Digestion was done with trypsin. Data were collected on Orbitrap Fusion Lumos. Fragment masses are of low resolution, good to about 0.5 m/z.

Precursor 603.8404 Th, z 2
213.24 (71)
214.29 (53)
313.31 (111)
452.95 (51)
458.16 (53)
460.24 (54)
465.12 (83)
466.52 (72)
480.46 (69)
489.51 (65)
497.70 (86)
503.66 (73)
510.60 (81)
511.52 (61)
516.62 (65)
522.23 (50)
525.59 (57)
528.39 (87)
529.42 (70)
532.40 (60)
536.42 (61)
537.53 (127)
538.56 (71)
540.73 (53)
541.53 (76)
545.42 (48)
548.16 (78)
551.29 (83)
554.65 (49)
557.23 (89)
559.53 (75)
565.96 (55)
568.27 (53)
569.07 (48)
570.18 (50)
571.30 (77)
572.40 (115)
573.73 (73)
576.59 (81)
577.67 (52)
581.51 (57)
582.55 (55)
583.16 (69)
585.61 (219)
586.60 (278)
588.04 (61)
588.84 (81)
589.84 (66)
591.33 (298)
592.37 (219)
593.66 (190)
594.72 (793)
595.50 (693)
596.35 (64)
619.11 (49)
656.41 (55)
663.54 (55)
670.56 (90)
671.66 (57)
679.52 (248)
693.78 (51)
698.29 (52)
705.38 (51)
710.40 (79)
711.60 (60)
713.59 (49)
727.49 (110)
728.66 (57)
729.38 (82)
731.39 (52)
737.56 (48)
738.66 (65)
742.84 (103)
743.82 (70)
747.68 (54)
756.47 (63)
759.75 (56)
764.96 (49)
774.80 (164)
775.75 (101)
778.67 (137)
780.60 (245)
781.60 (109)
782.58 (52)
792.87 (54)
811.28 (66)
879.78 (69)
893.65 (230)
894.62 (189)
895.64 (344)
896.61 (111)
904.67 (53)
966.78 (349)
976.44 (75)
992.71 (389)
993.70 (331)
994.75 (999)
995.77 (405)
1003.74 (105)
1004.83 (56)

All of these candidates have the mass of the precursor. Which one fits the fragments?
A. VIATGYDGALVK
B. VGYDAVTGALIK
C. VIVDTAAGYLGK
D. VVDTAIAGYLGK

It's C: VIVDTAAGYLGK. b and y ions that find a matching peak: 5 for A, 2 for B, 13 for C and 8 for D.

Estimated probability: 99%
Peak assignments:
| m/z | ion |
|---|---|
| 480.46 | y4 |
| 537.53 | y5 |
| 679.52 | y7 |
| 780.60 | y8 |
| 895.64 | y9 |
| 994.75 | y10 |
| 213.24 | b2 |
| 528.39 | b5 |
| 670.56 | b7 |
| 727.49 | b8 |
| 1003.74 | b10 |
| 581.51 | b6-18 |
| 594.72 | parent-18^2+ |
| 728.66 | b8 isotope |
| 781.60 | y8 isotope |
| 896.61 | y9 isotope |
| 995.77 | y10 isotope |
| 1004.83 | b10 isotope |